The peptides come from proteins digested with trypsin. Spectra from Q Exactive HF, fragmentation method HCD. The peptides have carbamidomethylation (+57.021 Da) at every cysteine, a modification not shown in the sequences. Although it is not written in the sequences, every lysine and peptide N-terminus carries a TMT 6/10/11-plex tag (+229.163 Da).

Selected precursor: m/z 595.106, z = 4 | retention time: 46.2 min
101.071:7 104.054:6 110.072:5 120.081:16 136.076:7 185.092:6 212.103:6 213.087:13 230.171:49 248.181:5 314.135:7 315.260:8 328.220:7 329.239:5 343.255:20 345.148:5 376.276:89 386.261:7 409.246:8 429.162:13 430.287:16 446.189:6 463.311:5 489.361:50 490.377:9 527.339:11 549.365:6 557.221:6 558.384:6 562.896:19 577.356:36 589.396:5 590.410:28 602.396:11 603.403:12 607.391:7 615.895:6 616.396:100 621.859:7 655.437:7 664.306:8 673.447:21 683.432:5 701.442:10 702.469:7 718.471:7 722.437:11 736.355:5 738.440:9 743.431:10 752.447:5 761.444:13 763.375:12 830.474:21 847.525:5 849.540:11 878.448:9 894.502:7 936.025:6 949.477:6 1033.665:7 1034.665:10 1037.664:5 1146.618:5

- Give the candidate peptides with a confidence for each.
  LSFPSIKPDTDQTLK (secure)

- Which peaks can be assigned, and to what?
  101.071 -> imm Q | 120.081 -> imm F | 185.092 -> int PS | 213.087 -> int PD | 230.171 -> intact tag | 314.135 -> int PDT | 315.260 -> a1 | 343.255 -> b1 | 376.276 -> y1 | 429.162 -> int PDTD | 430.287 -> b2 | 446.189 -> int TDQT | 489.361 -> y2 | 549.365 -> a3 | 557.221 -> int PDTDQ | 558.384 -> int SIK | 577.356 -> b3 | 590.410 -> y3 | 607.391 -> b7-H2O++ | 616.396 -> b7++ | 655.437 -> int PSIK | 683.432 -> int IKPD | 701.442 -> y4-NH3 | 718.471 -> y4 | 722.437 -> b9++ | 743.431 -> b5-H2O | 752.447 -> y9++ | 761.444 -> b5 | 830.474 -> b11++ | 894.502 -> b12++ | 936.025 -> b13-H2O++ | 1146.618 -> y8
Further peaks fit a co-eluting peptide: VPTPNVSVVDLTCR/3 at m/z 596.00, with 527.339 -> b3 | 664.306 -> y5 | 738.440 -> b5 | 763.375 -> y6 | 949.477 -> y8